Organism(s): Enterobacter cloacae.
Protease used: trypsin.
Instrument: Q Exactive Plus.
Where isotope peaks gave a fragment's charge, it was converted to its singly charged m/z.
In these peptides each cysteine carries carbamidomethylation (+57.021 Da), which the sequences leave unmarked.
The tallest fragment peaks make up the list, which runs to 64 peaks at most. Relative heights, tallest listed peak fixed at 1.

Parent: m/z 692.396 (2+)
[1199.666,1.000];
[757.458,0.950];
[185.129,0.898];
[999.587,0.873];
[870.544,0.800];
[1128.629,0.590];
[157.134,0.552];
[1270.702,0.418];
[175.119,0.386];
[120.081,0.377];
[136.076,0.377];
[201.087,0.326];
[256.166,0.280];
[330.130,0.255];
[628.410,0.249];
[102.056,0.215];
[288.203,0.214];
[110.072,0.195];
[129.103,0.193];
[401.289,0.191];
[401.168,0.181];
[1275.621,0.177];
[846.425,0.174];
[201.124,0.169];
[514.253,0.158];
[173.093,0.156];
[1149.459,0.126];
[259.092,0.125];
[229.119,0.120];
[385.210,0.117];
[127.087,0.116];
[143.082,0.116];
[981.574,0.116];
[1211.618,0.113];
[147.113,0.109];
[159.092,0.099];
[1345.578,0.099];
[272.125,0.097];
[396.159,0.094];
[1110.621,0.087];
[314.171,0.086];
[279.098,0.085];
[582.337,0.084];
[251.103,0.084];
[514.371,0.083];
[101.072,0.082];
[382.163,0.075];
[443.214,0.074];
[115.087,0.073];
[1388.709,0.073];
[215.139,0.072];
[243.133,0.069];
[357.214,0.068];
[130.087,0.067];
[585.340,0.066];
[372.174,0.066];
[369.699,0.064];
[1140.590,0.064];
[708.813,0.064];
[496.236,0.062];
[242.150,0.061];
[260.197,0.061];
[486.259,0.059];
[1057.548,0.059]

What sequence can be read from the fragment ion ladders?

The neutral mass is 1382.777 Da for the 2+ precursor at m/z 692.396.

Start at 19.018 (water plus a proton) and follow the y series from the C-terminus:
y1 175.119: +156.101 = R
y2 288.203: +113.084 = L/I
y3 401.289: +113.086 = L/I
y4 514.371: +113.082 = L/I
y5 628.410: +114.039 = N
y6 757.458: +129.048 = E
y7 870.544: +113.086 = L/I
y8 999.587: +129.043 = E
y9 1128.629: +129.042 = E
y10 1199.666: +71.037 = A
y11 1270.702: +71.036 = A
Subtracting the last y ion from MH+: 113.08 = L/I

Reading the b ions from the N-terminus, with a proton (1.007) as the start:
b2 185.129: +184.122 = a mass that would fit A + L/I
b3 256.166: +71.037 = A
b4 385.210: +129.044 = E
b5 514.253: +129.043 = E

The sequence assigned to this spectrum is IAAEEIENLLLR, and its computed mass is 1382.777 Da. The masses do not tell L from I, so that choice is not read from the ladders.

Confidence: 0.99
Peaks accounted for: {"102.06": "imm E", "115.09": "AA-CO internal", "143.08": "AA internal", "157.13": "a2", "173.09": "AE-CO internal", "175.12": "y1", "185.13": "b2", "201.09": "AE internal", "215.14": "EI-CO internal", "243.13": "EI internal", "256.17": "b3", "259.09": "EE internal", "272.13": "AAE internal", "288.20": "y2", "330.13": "AEE internal", "357.21": "a4", "385.21": "b4", "401.17": "AAEE internal", "401.29": "y3", "443.21": "AEEI internal", "486.26": "a5", "496.24": "b5-H2O", "514.25": "b5", "514.37": "y4", "628.41": "y5", "757.46": "y6", "870.54": "y7", "981.57": "y8-H2O", "999.59": "y8", "1110.62": "y9-H2O", "1128.63": "y9", "1199.67": "y10", "1270.70": "y11"}